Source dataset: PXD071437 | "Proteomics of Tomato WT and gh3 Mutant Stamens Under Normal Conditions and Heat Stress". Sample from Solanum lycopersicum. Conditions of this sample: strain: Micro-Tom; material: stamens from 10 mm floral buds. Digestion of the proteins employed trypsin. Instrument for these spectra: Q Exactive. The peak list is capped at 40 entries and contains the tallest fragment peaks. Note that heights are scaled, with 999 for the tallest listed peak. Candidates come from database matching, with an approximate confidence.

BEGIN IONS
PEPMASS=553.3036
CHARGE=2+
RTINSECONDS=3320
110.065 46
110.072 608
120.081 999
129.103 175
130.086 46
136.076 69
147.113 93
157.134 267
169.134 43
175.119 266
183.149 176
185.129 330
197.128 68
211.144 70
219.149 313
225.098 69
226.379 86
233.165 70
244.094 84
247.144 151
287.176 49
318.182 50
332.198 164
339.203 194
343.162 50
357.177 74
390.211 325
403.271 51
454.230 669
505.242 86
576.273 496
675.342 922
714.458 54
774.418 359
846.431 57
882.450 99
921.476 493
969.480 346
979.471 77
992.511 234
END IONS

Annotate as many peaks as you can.
120.081,immonium F
157.134,a2
175.119,y1
185.129,b2
219.149,int FV-CO
247.144,int FV
318.182,int AFV
332.198,b3
390.211,y3
505.242,y4
576.273,y5
675.342,y6
774.418,y7
921.476,y8
992.511,y9

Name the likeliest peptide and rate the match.
  IAFVVADSQR - firm, 99%

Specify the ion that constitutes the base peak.
The peak at m/z 120.081 belongs to immonium F, i.e. the immonium ion of phenylalanine.

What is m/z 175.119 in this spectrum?
The ion at m/z 175.119 is y1, corresponding to the last residue (R), charge 1+.

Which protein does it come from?
indole-3-acetaldehyde oxidase (A0A3Q7J0Q1), residues 2758 to 2767; the same sequence is also encoded elsewhere (other genes: 2).